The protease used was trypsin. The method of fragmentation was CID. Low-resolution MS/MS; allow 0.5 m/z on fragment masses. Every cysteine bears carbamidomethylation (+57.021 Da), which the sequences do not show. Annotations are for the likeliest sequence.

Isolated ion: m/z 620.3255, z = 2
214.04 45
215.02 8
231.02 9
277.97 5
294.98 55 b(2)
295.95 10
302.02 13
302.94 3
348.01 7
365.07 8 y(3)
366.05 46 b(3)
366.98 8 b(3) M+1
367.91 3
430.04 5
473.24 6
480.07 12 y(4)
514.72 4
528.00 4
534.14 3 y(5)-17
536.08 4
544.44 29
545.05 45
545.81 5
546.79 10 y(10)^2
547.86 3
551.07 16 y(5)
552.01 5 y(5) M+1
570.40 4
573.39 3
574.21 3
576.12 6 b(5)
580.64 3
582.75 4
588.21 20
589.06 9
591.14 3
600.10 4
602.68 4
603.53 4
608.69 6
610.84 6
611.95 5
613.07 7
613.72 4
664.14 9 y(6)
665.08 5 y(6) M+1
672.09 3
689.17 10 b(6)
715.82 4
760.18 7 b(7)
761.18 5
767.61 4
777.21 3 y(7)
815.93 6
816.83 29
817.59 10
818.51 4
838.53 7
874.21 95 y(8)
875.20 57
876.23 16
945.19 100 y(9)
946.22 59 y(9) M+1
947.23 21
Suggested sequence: FM[Oxidation]APILADFAK
Confidence: high, 99%
Mods: oxidation on M2
Molecular formula: C59H90N12O15S
Calculated monoisotopic mass: 1238.6369 Da
Mass error: -0.4 ppm
Explained intensity: 50%
Bonds covered: 8 of 10
Neutral mass: 1238.636 Da
Order taken from the database: F9-K11